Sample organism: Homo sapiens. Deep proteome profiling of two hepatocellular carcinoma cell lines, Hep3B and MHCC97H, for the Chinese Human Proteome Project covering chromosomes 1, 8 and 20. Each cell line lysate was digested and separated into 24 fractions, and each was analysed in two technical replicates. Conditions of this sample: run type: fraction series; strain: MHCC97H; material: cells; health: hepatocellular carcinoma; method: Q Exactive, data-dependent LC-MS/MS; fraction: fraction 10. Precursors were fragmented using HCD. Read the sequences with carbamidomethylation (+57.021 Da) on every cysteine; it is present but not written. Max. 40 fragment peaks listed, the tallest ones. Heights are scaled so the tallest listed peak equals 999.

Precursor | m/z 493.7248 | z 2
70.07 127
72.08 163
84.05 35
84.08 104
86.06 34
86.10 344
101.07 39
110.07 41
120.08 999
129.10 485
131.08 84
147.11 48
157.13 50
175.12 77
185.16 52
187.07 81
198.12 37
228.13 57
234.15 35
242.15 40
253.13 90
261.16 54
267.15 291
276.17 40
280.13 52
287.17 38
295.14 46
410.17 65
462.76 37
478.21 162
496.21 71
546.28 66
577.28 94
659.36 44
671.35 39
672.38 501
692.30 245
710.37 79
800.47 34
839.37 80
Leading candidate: FFDVGCNK - 0.99
Explained intensity: 56%; Bond coverage: 6 of 7; Protein match: Transcriptional regulator protein Pur-beta (PURB, Q96QR8); Position in protein: 233-240; Neutral mass: 985.435 Da
Ion assignments: {"147.11": "y1", "261.16": "y2", "478.21": "y4", "577.28": "y5", "692.30": "y6", "839.37": "y7", "295.14": "b2", "410.17": "b3", "129.10": "y1-H2O", "267.15": "a2", "72.08": "immonium V", "84.08": "immonium K-NH3", "120.08": "immonium F"}